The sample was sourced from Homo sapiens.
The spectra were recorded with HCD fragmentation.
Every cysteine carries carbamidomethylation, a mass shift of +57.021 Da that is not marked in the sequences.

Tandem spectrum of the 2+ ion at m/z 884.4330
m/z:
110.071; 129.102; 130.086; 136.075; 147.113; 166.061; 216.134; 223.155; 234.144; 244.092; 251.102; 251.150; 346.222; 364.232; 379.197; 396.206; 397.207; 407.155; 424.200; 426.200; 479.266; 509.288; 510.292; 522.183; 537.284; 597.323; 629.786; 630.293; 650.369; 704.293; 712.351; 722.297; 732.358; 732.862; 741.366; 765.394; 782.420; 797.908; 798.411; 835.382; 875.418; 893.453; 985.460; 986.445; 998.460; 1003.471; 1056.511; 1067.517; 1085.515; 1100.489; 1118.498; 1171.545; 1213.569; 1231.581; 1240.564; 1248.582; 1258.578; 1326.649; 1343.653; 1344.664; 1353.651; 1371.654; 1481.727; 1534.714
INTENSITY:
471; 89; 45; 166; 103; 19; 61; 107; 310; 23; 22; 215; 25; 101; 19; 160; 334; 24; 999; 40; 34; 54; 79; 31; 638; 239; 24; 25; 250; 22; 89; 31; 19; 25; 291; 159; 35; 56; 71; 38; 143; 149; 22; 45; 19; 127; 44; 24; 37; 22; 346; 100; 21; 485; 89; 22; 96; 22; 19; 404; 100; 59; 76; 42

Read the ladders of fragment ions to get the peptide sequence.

Neutral mass 1766.851 Da (precursor m/z 884.4330, 2+).

y series, read from the C-terminus, beginning at water plus a proton (19.018):
y1 147.113: +128.095 = K
y2 234.144: +87.031 = S
y3 397.207: +163.063 = Y
y4 510.292: +113.085 = L/I
y5 597.323: +87.031 = S
y6 712.351: +115.028 = D
y7 875.418: +163.067 = Y
y8 1003.471: +128.053 = Q
y9 1118.498: +115.027 = D
y10 1231.581: +113.083 = L/I
y11 1344.664: +113.083 = L/I
y12 1481.727: +137.063 = H
Delta mass, final y ion to intact peptide (MH+): 286.13 = a stretch that the mass alone does not identify

b-ion series, N-terminus onward, starting at 1.007 (a proton):
b(n) 424.200: +423.193 = a stretch that the mass alone does not identify
b(n) 537.284: +113.084 = L/I
b(n) 650.369: +113.085 = L/I
b(n) 765.394: +115.025 = D
b(n) 893.453: +128.059 = Q
b(n) 1056.511: +163.058 = Y
b(n) 1171.545: +115.034 = D
b(n) 1258.578: +87.033 = S
b(n) 1371.654: +113.076 = L/I
b(n) 1534.714: +163.060 = Y
Delta (MH+ - H2O - last b): 215.13 = possibly K + S

Result: <286.13>HLLDQYDSLYSK, incomplete where a mass is shown. Read L as L or I.

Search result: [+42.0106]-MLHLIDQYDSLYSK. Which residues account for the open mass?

The gap of 286.13 is [+42.0106]-ML, calculated 286.135.
Calculated mass 1766.855 Da; observed 1766.851 Da.

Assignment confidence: 99%
Peak identities: imm(H) (110.071); y1-H2O (129.102); y1-NH3 (130.086); imm(Y) (136.075); y1 (147.113); y2-H2O (216.134); int LH-CO (223.155); y2 (234.144); int DQ (244.092); int YS (251.102); int LH (251.150); int LHL (364.232); y3-H2O (379.197); a3 (396.206); y3 (397.207); int DQY (407.155); b3 (424.200); a4 (509.288); y4 (510.292); int DQYD (522.183); b4 (537.284); y5 (597.323); b10^2 (629.786); b10^2 isotope (630.293); b5 (650.369); y6 (712.351); y12-H2O^2 (732.358); y12-H2O^2 isotope (732.862); y12^2 (741.366); b6 (765.394); y13^2 (797.908); y13^2 isotope (798.411); y7 (875.418); b7 (893.453); y8-H2O (985.460); y8-NH3 (986.445); y8 (1003.471); b8 (1056.511); y9-H2O (1100.489); y9 (1118.498); b9 (1171.545); y10-H2O (1213.569); y10 (1231.581); b10-H2O (1240.564); b10 (1258.578); y11-H2O (1326.649); y11 (1344.664); b11-H2O (1353.651); b11 (1371.654); y12 (1481.727); b12 (1534.714)